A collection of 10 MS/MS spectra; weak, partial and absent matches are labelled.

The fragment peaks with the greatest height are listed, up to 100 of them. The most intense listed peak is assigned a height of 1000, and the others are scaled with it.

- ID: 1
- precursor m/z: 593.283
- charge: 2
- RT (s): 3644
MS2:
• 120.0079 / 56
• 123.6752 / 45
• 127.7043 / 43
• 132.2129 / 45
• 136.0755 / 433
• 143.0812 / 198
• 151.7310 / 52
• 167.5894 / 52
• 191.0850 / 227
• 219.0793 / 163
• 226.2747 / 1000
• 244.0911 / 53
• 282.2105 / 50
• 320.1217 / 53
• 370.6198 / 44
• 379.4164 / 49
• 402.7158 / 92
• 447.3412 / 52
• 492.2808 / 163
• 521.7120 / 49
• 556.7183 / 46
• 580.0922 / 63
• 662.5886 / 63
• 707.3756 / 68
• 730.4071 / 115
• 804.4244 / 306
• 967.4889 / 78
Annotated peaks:
y4	492.2808
y6	707.3756
y7	804.4244
y7^2	402.7158
y8	967.4889
b2	219.0793
a2	191.0850
immonium Y	136.0755
Best hit: SMYPNTPTFK (fairly high, 90%)
Theoretical neutral mass: 1184.5536 Da; Observed mass: 1184.551 Da; Residues whose order the peaks leave open: S1-M2, N5-T6, P7-K10

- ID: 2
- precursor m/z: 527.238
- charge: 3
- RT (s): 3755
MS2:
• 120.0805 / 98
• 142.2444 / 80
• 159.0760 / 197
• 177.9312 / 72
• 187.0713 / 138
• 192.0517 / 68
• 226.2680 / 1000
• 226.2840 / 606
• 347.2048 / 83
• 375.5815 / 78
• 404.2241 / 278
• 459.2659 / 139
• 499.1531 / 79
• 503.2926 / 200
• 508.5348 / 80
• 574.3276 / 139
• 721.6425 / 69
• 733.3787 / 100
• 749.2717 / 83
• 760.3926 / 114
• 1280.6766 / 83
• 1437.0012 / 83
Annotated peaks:
y3	347.2048
y4	404.2241
y5	503.2926
y6	574.3276
y8	760.3926
b2	187.0713
b8	749.2717
a2	159.0760
Best hit: DASDAM[+15.9949]AAADAAVGTAR (fairly high, 90%)
Theoretical neutral mass: 1578.6944 Da; Observed mass: 1578.692 Da; Residues whose order the peaks leave open: D1-A2, S3-A8, D10-A11, T15-R17

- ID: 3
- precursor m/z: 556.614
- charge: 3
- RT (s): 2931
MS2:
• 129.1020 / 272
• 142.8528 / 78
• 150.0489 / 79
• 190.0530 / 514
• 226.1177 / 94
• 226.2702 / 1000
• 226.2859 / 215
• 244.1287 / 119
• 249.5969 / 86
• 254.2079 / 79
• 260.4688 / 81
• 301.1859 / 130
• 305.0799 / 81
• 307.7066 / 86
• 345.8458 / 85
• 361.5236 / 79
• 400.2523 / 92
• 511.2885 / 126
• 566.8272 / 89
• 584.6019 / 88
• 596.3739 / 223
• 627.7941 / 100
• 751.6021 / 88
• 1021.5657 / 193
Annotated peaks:
y3	301.1859
y4	400.2523
y6	596.3739
y10	1021.5657
y10^2	511.2885
b1	190.0530
b2	305.0799
y1-18	129.1020
y11-17^2	566.8272
Best hit: [+42.0106]-M[+15.9949]DVDKPAEQPVVGPK (fairly high, 90%)
Theoretical neutral mass: 1666.8236 Da; Observed mass: 1666.820 Da; Residues whose order the peaks leave open: V3-K5, P6-Q9, P10-V11, G13-K15

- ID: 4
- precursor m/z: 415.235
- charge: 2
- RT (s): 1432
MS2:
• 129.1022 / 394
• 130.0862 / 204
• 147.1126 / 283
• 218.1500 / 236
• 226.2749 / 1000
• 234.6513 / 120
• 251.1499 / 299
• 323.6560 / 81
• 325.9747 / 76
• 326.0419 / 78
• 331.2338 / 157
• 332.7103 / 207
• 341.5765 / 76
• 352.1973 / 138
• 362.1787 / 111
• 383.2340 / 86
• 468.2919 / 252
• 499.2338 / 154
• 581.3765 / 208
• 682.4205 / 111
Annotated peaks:
y1	147.1126
y2	218.1500
y3	331.2338
y4	468.2919
y4^2	234.6513
y5	581.3765
y6	682.4205
b3	362.1787
b4	499.2338
y1-18	129.1022
y1-17	130.0862
y6-18^2	332.7103
prec-64^2	383.2340
internal IH	251.1499
internal TIH	352.1973
Best hit: M[+15.9949]TIHIAK (high, 99%)
Theoretical neutral mass: 828.4528 Da; Observed mass: 828.455 Da; Residues whose order the peaks leave open: none

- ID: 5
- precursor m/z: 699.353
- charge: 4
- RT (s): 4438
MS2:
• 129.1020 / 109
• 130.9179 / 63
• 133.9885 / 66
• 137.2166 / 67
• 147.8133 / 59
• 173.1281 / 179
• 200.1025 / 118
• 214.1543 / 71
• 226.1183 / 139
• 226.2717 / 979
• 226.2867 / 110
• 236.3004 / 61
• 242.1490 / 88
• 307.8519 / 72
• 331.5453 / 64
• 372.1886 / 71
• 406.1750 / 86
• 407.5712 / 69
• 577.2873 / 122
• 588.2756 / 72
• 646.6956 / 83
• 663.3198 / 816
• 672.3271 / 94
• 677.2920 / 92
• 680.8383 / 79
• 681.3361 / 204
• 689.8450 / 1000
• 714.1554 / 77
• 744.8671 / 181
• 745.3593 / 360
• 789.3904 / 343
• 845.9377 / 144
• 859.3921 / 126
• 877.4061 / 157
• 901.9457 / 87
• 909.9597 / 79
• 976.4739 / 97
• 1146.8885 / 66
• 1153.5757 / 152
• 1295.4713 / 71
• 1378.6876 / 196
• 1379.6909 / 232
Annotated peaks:
y6	663.3198
y10	1153.5757
y10^2	577.2873
y12	1378.6876
y12^2	689.8450
y14^2	789.3904
y15^2	845.9377
y16^2	909.9597
b9	877.4061
b10	976.4739
y12-18^2	680.8383
y12-17^2	681.3361
y13-18^2	744.8671
y13-17^2	745.3593
b9-18	859.3921
a2	173.1281
internal AQ	200.1025
internal QL-28	214.1543
internal QP	226.1183
internal QL	242.1490
internal SGVQ	372.1886
internal PQTNF	588.2756
y12 iso1	1379.6909
Best hit: SINM[+15.9949]GTLSGVQLAQPQTNFKPYGGNR (fairly high, 90%)
Theoretical neutral mass: 2793.3868 Da; Observed mass: 2793.383 Da; Residues whose order the peaks leave open: S1-G9, A13-Q14, P15-Q16, T17-K20, P21-R26

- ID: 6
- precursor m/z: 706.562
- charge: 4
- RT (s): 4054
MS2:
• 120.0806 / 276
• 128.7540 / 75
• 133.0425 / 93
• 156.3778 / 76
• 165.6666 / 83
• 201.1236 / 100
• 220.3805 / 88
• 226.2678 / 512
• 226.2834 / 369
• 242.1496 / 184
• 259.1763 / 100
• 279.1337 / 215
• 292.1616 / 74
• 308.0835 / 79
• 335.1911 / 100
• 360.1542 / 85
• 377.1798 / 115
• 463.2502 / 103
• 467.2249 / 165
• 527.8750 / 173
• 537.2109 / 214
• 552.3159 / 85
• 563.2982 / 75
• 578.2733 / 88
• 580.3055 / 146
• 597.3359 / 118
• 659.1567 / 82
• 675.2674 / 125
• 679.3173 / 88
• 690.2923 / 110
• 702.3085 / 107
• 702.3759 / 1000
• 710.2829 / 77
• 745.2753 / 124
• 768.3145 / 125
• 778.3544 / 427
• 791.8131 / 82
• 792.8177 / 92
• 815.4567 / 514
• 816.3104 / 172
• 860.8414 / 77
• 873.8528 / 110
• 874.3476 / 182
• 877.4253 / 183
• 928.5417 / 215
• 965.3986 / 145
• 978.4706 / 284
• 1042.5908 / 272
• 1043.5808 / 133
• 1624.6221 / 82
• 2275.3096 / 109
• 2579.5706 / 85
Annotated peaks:
y3	335.1911
y4	463.2502
y5	578.2733
y7	778.3544
y8	877.4253
y9	978.4706
b6	745.2753
b7	816.3104
b11^2	675.2674
b14^2	873.8528
y6-17	690.2923
b16-17^2	965.3986
prec-17^4	702.3085
immonium F	120.0806
b14^2 iso1	874.3476
Best hit: RNDDEDAKEEM[+15.9949]YSFVTVAEDQSTK (fairly high, 90%)
Theoretical neutral mass: 2822.2189 Da; Observed mass: 2822.219 Da; Residues whose order the peaks leave open: R1-D6, K8-M11, Y12-F14, A18-E19, S22-K24

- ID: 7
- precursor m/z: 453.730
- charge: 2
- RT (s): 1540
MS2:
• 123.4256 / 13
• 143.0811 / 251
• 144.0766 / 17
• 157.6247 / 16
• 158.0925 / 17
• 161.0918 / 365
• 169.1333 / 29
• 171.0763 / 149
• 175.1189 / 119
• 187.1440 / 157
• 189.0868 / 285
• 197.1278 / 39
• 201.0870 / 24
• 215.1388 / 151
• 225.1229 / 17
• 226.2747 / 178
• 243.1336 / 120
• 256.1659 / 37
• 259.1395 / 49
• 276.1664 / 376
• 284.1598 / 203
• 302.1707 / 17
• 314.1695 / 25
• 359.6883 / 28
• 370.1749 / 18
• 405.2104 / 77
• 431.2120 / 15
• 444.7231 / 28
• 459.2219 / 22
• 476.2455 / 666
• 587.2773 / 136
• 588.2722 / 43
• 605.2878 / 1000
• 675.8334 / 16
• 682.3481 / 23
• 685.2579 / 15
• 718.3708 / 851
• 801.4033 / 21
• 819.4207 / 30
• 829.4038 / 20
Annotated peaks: no assignments
Best hit: no confident match
Observed mass: 905.445 Da

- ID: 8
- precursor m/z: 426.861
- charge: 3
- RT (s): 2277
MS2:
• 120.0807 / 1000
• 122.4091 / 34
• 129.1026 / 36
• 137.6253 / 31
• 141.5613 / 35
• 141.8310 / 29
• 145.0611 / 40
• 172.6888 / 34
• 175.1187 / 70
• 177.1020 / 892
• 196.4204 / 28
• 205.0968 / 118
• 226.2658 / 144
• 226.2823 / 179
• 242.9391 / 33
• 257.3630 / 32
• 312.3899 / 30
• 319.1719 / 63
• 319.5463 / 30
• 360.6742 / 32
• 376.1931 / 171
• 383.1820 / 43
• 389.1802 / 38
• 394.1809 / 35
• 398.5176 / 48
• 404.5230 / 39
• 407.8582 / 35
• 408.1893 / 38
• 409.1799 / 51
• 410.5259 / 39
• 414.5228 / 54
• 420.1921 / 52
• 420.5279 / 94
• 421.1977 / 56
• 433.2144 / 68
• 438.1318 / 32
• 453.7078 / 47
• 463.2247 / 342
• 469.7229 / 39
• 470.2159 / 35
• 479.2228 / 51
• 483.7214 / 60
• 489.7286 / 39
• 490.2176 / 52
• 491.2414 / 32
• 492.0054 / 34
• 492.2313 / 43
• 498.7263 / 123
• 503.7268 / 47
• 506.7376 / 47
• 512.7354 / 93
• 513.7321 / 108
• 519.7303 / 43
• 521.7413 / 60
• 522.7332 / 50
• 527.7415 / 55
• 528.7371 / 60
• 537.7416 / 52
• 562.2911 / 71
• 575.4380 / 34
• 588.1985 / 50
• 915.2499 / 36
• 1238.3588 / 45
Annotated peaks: no assignments
Best hit: none found
Observed mass: 1277.561 Da

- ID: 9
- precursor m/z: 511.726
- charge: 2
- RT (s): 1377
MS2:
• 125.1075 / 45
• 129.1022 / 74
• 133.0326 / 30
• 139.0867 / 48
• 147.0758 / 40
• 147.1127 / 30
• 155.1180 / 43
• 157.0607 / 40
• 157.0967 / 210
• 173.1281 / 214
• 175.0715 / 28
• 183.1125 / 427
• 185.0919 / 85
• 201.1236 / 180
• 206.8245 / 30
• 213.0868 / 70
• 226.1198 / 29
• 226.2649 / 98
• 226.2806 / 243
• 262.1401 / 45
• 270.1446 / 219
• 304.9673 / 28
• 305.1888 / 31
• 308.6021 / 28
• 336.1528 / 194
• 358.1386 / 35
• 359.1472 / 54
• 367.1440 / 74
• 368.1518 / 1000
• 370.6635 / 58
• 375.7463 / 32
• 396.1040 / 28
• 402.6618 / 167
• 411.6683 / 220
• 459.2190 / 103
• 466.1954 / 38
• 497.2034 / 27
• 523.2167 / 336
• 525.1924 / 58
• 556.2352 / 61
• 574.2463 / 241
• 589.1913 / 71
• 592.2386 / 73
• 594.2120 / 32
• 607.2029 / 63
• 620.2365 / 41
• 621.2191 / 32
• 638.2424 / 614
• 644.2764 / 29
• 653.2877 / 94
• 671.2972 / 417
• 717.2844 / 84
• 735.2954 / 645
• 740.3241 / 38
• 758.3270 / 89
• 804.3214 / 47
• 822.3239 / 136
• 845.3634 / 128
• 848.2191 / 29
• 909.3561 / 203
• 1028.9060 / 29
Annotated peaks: no assignments
Best hit: unidentified
Observed mass: 1021.437 Da

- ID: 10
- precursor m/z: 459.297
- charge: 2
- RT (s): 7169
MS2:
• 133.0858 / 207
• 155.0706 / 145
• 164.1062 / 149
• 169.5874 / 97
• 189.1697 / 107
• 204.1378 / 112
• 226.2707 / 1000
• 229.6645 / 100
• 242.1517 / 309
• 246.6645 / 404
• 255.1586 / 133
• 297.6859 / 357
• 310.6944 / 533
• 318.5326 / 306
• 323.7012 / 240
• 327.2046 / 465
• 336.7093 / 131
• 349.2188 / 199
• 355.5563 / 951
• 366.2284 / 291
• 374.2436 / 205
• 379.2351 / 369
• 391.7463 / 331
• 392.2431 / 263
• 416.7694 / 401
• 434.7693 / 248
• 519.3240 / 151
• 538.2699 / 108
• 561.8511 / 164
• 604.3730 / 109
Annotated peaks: no assignments
Best hit: none found
Observed mass: 916.579 Da

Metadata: Species in the dataset: Synechocystis sp. PCC 6803 and Chlamydomonas reinhardtii. The study identifies interaction partners of the chloroplast protein VIA1 and the thylakoid remodelling factor VIPP1, using FLAG and anti-VIPP1 co-immunoprecipitation with mass spectrometry in Chlamydomonas reinhardtii under standard and high light, in wild type and via1 backgrounds, with bead-only or untagged controls. A FLAG IP of a tagged VIA1 ortholog in Synechocystis sp. PCC 6803 tests conservation. The sample: extract: co-immunoprecipitation eluate, in-gel trypsin digest. Cleaved with trypsin. Tandem mass spectra were obtained by HCD.